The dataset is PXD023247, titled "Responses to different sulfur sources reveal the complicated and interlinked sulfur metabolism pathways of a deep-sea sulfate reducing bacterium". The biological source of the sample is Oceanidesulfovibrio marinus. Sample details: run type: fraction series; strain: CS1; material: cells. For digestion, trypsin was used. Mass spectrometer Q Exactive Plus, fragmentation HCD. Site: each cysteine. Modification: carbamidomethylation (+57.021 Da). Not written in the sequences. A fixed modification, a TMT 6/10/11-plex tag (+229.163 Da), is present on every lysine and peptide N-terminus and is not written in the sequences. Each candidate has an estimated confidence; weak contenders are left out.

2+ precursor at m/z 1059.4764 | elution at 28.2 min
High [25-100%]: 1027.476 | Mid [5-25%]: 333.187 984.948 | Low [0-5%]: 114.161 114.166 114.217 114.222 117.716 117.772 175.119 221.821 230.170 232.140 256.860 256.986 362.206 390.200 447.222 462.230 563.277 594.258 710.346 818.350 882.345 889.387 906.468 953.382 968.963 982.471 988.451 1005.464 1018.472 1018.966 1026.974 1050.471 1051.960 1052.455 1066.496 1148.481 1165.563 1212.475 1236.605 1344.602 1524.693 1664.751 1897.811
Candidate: CGM[Oxidation]CQAVCPVFTETGR
Assignment confidence: 99%
PTMs: oxidation on M3 | Theoretical neutral mass: 2116.9365 Da | Error: +0.8 ppm | Share of listed intensity explained: 80% | Backbone bonds with an ion: 13 of 15 | Protein: Glycolate oxidase iron-sulfur subunit (DQK91_10495, A0A6P1ZFR7) | Protein positions: 24-39 | Protein's organism: Oceanidesulfovibrio marinus | Measured neutral mass: 2116.938 Da | Order not shown by the fragments: C4-Q5, P9-V10
Peak annotations: 175.119 = y1; 230.170 = whole tag; 232.140 = y2; 333.187 = y3; 362.206 = a1; 390.200 = b1; 447.222 = b2; 462.230 = y4; 563.277 = y5; 594.258 = b3; 710.346 = y6; 818.350 = b5-CH4SO; 882.345 = b5; 889.387 = b6-CH4SO; 906.468 = y8; 953.382 = b6; 988.451 = b7-CH4SO; 1027.476 = parent-CH4SO^2; 1050.471 = parent-H2O^2; 1052.455 = b7; 1066.496 = y9; 1148.481 = b8-CH4SO; 1165.563 = y10; 1212.475 = b8; 1236.605 = y11; 1344.602 = b10-CH4SO; 1524.693 = y13; 1664.751 = y15-CH4SO